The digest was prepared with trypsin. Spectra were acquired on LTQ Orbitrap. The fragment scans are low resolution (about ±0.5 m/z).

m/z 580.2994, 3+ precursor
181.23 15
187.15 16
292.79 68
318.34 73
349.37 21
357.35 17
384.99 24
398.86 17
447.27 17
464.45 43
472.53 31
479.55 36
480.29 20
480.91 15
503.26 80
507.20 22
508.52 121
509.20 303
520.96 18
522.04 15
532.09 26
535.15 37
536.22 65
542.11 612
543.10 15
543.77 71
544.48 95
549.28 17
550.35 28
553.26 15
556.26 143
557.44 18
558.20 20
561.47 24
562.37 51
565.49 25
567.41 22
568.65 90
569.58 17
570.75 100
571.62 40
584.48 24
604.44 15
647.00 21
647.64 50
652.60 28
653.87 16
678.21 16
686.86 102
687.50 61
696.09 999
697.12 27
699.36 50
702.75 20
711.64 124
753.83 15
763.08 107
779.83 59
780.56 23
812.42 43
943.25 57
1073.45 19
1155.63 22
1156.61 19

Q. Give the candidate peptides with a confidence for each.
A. DVK(+6.02)PHNVMIDHEHR(+6.02) (prob. 99%)

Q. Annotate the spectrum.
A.
318.34 y2
472.53 y7^2
509.20 y12^3
542.11 y13^3
570.75 y9-NH3^2
584.48 y4
647.00 b11^2
686.86 y11-H2O^2
696.09 y11^2
699.36 y5
711.64 b12^2
763.08 y12^2
779.83 b13^2
1155.63 b10